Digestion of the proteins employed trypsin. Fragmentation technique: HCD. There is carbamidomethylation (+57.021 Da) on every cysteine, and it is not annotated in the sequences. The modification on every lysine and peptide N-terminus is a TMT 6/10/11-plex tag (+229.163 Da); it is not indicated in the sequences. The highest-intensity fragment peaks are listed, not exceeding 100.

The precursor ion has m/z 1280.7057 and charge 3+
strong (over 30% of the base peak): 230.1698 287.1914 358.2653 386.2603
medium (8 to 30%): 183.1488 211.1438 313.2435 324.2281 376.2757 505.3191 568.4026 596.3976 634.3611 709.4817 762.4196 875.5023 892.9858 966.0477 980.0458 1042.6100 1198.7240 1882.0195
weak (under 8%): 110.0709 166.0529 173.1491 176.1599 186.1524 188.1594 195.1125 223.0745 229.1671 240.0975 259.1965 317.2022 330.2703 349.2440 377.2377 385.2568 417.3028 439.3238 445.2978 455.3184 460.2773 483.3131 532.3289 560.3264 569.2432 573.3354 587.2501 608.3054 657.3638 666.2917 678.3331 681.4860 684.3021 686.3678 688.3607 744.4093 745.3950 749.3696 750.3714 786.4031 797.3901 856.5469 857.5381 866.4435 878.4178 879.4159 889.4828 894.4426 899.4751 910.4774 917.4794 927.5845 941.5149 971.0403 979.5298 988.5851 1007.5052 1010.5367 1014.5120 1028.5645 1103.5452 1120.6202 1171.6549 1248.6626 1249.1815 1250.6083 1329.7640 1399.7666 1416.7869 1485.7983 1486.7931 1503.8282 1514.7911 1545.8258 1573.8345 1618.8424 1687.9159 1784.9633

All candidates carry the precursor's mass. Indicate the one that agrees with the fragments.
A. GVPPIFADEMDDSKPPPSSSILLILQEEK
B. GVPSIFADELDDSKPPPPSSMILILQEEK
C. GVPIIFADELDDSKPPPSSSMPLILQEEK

C

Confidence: confident
Assigned peaks: 183.1488 [int PI-CO]; 195.1125 [int PP]; 211.1438 [int PI]; 230.1698 [cleaved tag]; 259.1965 [a1]; 287.1914 [b1]; 324.2281 [int PII]; 358.2653 [a2]; 376.2757 [y1]; 386.2603 [b2]; 417.3028 [int SK-CO]; 445.2978 [int SK]; 455.3184 [a3]; 483.3131 [b3]; 505.3191 [y2]; 560.3264 [int DSK]; 568.4026 [a4]; 587.2501 [int PPSSSM]; 596.3976 [b4]; 634.3611 [y3]; 657.3638 [int PIIFAD]; 681.4860 [a5]; 709.4817 [b5]; 744.4093 [y4-H2O]; 745.3950 [y4-NH3]; 762.4196 [y4]; 856.5469 [b6]; 875.5023 [y5]; 892.9858 [y14²⁺]; 927.5845 [b7]; 941.5149 [y15²⁺]; 971.0403 [b14-H2O²⁺]; 980.0458 [b14²⁺]; 988.5851 [y6]; 1028.5645 [b15²⁺]; 1042.6100 [b8]; 1171.6549 [b9]; 1198.7240 [y8]; 1329.7640 [y9]; 1399.7666 [b11]; 1416.7869 [y10]; 1486.7931 [y11-NH3]; 1503.8282 [y11]; 1514.7911 [b12]; 1573.8345 [y12-NH3]; 1687.9159 [y13]; 1784.9633 [y14]; 1882.0195 [y15]